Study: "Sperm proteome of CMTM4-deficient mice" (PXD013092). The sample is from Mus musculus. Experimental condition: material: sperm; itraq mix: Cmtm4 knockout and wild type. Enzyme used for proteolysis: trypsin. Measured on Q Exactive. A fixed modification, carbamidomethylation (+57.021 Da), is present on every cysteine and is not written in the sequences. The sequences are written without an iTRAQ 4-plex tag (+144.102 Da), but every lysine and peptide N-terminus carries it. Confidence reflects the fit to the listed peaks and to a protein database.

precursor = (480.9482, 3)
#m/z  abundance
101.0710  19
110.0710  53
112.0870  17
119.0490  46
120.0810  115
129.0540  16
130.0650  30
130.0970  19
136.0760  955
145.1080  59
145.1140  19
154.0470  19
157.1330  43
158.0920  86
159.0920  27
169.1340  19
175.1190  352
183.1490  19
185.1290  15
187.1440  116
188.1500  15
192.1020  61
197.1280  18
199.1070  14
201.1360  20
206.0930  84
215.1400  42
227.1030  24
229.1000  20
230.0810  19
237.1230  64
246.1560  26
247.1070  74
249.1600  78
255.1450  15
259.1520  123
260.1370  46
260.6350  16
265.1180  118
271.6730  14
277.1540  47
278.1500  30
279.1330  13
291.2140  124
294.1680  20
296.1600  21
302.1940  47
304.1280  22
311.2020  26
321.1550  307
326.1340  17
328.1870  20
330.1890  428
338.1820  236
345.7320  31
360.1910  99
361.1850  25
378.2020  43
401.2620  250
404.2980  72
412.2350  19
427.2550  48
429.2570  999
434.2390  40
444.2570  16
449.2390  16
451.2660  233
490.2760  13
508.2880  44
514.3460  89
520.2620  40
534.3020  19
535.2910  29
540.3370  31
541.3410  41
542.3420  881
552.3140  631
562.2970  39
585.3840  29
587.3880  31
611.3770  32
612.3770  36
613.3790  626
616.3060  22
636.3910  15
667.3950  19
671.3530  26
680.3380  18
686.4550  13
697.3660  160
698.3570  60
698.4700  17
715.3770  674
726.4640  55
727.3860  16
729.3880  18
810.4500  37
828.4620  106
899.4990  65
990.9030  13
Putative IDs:
1. NAVLAIYTIYR: almost certain
Mods: only the fixed ones; Molecular formula: C65[13C]3H109N16[15N]O17; Explained intensity: 83%; From protein: Coatomer subunit beta (Copb1, Q9JIF7); Protein positions: 154-164; Protein's organism: Mus musculus; Measured neutral mass: 1439.823 Da
Fragment ions: R-NH3 immonium (112.09), Y immonium (136.08), intact tag (145.11), internal LA-CO (157.13), y1-NH3 (158.09), y1 (175.12), internal LA (185.13), internal TI-CO (187.14), internal TI-H2O (197.13), internal TI (215.14), internal YT-CO (237.12), internal YT-H2O (247.11), internal IY-CO (249.16), b1 (259.15), internal YT (265.12), internal IY (277.15), a2 (302.19), y2-NH3 (321.16), b2 (330.19), y2 (338.18), internal IYT-H2O (360.19), internal IYT (378.20), a3 (401.26), b3-NH3 (412.24), b3 (429.26), y3-NH3 (434.24), internal AIYT (449.24), y3 (451.27), a4 (514.35), y4-H2O (534.30), y4-NH3 (535.29), b4 (542.34), y4 (552.31), a5 (585.38), b5 (613.38), y5-H2O (697.37), y5-NH3 (698.36), a6 (698.47), y5 (715.38), b6 (726.46), y6-H2O (810.45), y6 (828.46), y7 (899.50)